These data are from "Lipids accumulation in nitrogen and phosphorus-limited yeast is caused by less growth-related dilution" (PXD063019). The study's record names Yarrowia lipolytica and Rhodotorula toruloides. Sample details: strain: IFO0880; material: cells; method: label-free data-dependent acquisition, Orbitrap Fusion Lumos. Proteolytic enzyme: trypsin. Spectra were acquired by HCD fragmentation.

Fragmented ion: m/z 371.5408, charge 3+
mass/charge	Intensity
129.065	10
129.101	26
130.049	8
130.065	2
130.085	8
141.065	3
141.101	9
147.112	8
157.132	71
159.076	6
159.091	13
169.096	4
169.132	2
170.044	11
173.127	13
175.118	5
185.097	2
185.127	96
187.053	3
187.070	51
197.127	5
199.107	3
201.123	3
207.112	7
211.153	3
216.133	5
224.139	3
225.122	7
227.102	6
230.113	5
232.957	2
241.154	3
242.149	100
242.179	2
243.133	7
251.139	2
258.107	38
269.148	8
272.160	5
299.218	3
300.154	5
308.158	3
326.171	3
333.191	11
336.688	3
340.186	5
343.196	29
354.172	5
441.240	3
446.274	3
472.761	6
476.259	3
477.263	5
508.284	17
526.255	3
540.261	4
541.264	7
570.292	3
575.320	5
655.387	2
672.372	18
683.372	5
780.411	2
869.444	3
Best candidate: PAGSKPEIWK [0.99]
Calculated monoisotopic mass: 1111.6026 Da | Precursor error: -1.8 ppm | Explained intensity: 19% | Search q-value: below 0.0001 | Cleavage: one end was not made by the enzyme | Stretches of unproven order: G3-K5
Peak annotations:
  129.101 y1-H2O
  130.085 y1-NH3
  141.101 a2
  147.112 y1
  159.091 immonium W
  169.096 b2
  333.191 y2
  336.688 y5++
  441.240 b5
  446.274 y3
  472.761 y8++
  508.284 y9++
  575.320 y4
  672.372 y5
  780.411 b8